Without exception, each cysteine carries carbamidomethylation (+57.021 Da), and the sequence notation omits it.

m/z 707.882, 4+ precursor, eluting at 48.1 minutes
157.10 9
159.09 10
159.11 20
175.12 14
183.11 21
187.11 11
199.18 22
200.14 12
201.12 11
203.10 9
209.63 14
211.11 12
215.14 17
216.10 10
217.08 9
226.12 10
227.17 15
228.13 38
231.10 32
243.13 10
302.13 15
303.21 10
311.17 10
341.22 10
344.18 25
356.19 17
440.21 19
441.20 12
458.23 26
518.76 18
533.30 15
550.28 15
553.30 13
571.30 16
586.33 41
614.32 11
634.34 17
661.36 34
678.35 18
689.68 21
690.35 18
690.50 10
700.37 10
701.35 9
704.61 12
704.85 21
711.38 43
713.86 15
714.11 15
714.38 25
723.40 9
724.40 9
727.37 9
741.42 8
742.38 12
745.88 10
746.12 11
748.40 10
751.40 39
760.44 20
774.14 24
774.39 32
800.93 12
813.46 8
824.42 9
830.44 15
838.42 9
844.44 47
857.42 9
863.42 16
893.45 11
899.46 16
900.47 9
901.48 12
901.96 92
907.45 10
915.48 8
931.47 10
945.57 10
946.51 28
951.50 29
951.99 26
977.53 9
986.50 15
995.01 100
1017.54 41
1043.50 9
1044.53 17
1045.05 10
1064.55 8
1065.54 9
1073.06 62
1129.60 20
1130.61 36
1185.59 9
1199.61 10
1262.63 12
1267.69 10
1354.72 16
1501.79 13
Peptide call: LNTEILGVSVDSVFSHLAWVQTERK - 0.99
PTMs: none
Monoisotopic mass: 2827.4868 Da
Cleavages seen: 20 of 24
Assignments: int. GV = 157.10, W immonium = 159.09, int. VS-CO = 159.11, int. VS = 187.11, int. IL-CO = 199.18, a2 = 200.14, int. TE-CO = 203.10, b2-NH3 = 211.11, int. EI-CO = 215.14, int. NT = 216.10, int. IL = 227.17, b2 = 228.13, int. TE = 231.10, int. EI = 243.13, int. SVD = 302.13, y2 = 303.21, b3-H2O = 311.17, int. TEI = 344.18, b4-H2O = 440.21, b4-NH3 = 441.20, b4 = 458.23, y4 = 533.30, b5-H2O = 553.30, b5 = 571.30, y10++ = 634.34, y5 = 661.36, b7-H2O = 723.40, b7-NH3 = 724.40, b7 = 741.42, y12-H2O++ = 742.38, y12++ = 751.40, y6 = 760.44, y13++ = 800.93, y14++ = 844.44, y15-NH3++ = 893.45, y15++ = 901.96, y7 = 946.51, y16++ = 951.50, y17-NH3++ = 986.50, y17++ = 995.01, y8 = 1017.54, y18++ = 1044.53, y19-NH3++ = 1064.55, y19++ = 1073.06, y20++ = 1129.60, y9 = 1130.61, y10 = 1267.69, y11 = 1354.72, y12 = 1501.79

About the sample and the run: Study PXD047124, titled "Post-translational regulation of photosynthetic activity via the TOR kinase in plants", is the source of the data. Species sampled: Nicotiana benthamiana. Conditions of this sample: material: leaf; treatment: vehicle (DMSO). Proteolysis: trypsin. Data were collected with HCD fragmentation on Q Exactive.